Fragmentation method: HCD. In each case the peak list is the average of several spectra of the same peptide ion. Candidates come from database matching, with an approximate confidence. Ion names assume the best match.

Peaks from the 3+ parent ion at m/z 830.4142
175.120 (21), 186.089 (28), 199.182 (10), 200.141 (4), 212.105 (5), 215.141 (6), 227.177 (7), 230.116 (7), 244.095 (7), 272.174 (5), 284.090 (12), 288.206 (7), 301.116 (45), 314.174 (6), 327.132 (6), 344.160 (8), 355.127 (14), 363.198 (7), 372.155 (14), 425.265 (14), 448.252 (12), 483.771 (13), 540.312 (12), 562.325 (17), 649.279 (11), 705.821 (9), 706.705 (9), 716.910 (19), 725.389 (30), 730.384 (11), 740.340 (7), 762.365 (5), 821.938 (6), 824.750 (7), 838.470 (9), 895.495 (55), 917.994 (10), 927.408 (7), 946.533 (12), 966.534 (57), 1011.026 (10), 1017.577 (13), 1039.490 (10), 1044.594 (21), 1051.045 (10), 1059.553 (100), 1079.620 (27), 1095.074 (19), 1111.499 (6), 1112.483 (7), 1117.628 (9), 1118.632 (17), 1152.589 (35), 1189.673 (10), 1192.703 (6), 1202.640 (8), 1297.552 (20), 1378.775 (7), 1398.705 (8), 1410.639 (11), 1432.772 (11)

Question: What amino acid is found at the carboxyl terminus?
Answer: Arginine (R).

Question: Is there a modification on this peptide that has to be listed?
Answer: None to report.

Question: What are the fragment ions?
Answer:
mz,ion
175.12,y1
186.09,b2
199.18,int IL-28
227.18,int IL
244.10,int QD
284.09,b3-17
288.21,y2
301.12,b3
344.16,a4
355.13,b4-17
363.20,y5(2+)
372.16,b4
425.27,y3
448.25,y7(2+)
483.77,y8(2+)
540.31,y9(2+)
562.33,y4
649.28,b13(2+)
705.82,b14(2+)
725.39,y5
730.38,y20(3+)
762.37,b15(2+)
824.75,parent-17(3+)
838.47,y6
895.50,y7
917.99,y16(2+)
966.53,y8
1011.03,y18(2+)
1051.05,y19-17(2+)
1059.55,y19(2+)
1079.62,y9
1095.07,y20(2+)
1152.59,y21(2+)
1192.70,y10
1297.55,b13
1378.78,y12
1410.64,b14

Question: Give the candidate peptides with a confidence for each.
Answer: GQDAPGEARNDGEILAGIYHHLR
Posterior probability: 0.99